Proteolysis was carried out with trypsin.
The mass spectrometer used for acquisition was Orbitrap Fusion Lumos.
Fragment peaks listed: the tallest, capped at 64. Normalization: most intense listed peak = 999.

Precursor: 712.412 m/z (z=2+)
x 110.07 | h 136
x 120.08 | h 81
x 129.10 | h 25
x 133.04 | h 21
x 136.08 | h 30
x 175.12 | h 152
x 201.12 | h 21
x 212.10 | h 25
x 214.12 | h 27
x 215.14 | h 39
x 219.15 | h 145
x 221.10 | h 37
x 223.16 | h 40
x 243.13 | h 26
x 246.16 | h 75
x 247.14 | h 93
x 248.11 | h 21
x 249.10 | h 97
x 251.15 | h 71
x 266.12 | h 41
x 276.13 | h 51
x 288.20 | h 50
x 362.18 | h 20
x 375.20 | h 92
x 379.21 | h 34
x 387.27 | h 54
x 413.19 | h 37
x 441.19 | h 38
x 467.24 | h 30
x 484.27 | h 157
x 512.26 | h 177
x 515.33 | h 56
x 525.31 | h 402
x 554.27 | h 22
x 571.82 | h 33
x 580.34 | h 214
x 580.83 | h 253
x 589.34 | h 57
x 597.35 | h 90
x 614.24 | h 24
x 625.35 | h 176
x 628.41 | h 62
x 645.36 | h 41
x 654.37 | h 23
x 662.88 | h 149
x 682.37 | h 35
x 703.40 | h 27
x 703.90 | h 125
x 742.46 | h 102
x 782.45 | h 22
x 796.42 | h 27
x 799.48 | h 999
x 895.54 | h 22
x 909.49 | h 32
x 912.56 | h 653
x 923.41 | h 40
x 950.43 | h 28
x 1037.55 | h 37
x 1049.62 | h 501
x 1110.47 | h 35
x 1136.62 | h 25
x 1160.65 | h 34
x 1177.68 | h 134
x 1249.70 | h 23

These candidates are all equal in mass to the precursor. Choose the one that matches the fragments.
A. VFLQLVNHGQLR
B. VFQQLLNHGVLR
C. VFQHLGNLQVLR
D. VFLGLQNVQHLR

C fits best. In terms of matched b and y ions, the counts are 9 for A, 14 for B, 23 for C and 9 for D.

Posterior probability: 0.99
Annotation: y1 at 175.12; y2 at 288.20; y3 at 387.27; y4 at 515.33; y5 at 628.41; y6 at 742.46; y7 at 799.48; y8 at 912.56; y9 at 1049.62; y9 2+ at 525.31; y10 at 1177.68; y10 2+ at 589.34; y11 2+ at 662.88; b2 at 247.14; b3 at 375.20; b4 at 512.26; b5 at 625.35; b6 at 682.37; b7 at 796.42; b8 at 909.49; b9 at 1037.55; b10 at 1136.62; b11 at 1249.70; y7-NH3 at 782.45; y8-NH3 at 895.54; y10-NH3 at 1160.65; y10-NH3 2+ at 580.83; y11-NH3 2+ at 654.37; a2 at 219.15; a4 at 484.27; a5 at 597.35; precursor-H2O 2+ at 703.40; precursor-NH3 2+ at 703.90; HL-CO internal at 223.16; HL internal at 251.15; QH internal at 266.12; FQ internal at 276.13; QHL internal at 379.21; FQH internal at 413.19; imm. H at 110.07; imm. F at 120.08